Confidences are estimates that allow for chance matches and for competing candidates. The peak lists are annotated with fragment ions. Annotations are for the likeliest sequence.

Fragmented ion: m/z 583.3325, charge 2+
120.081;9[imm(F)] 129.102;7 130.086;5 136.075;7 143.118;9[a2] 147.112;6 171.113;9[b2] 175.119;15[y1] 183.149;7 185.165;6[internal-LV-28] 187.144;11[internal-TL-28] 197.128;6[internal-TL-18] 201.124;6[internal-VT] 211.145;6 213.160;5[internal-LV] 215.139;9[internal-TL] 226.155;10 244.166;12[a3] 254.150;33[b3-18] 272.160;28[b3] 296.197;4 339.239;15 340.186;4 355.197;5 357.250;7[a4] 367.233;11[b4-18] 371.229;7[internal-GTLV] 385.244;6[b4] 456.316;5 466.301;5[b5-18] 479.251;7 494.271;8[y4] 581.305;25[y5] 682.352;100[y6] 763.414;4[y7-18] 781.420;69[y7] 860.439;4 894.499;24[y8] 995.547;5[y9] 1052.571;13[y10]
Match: LGTLVTSATFR 99%
Mods: none
Molecular formula: C52H88N14O16
Calculated mass: 1164.6503 Da
Precursor error: +0.1 ppm
Share of listed intensity explained: 82%
Cleavages seen: 8 of 10
Measured neutral mass: 1164.650 Da
Residues whose order the peaks leave open: A8-F10

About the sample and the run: Proteins were cut into peptides with trypsin. Acquired on Q Exactive HF with HCD.